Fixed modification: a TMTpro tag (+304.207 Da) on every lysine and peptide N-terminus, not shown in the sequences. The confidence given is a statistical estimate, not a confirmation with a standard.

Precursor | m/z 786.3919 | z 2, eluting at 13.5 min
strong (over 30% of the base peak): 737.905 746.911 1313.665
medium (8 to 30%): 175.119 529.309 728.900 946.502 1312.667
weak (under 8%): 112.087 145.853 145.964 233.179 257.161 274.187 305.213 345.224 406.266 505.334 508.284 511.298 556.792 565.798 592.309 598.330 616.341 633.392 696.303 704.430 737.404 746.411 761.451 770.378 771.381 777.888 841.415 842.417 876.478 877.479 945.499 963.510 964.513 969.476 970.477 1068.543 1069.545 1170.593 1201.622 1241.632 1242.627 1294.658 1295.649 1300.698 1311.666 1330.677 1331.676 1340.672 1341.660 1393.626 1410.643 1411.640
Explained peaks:
175.119 y1
274.187 y2
345.224 y3
529.309 y5
696.303 y6
406.266 b1
505.334 b2
633.392 b3
704.430 b4
761.451 b5
876.478 b6
257.161 y2-NH3
511.298 y5-H2O
598.330 y6-H3PO4
770.378 y8-H3PO4
841.415 y9-H3PO4
969.476 y10-H3PO4
1068.543 y11-H3PO4
945.499 b7-H3PO4
737.404 p-H3PO4^2
777.888 p-NH3^2
112.087 imm(R-NH3)
305.213 cleaved tag
842.417 y9-H3PO4 13C
Match: TVQAGDS(+79.97)PSAVR (0.95); or TVQAGDSPS(+79.97)AVR (0.05)
Elemental formula: C56[13C]7H108N17[15N]2O25P
Error: +1.0 ppm
Cleavages seen: 10 of 11
Protein: Cadherin-related family member 5 (Cdhr5, Q8VHF2)
Protein's organism: Mus musculus
Precursor neutral mass: 1570.769 Da
Residues whose order the peaks leave open: P8-S9

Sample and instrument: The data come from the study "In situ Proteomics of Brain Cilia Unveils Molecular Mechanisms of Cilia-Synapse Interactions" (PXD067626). Species sampled: Mus musculus. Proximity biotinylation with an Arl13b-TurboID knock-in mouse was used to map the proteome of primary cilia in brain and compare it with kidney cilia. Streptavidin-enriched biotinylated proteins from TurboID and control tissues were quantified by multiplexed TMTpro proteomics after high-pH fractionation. Experimental condition: extract: streptavidin-enriched biotinylated proteins; fraction: fraction 2. The protease here was trypsin. The fragmentation method was HCD.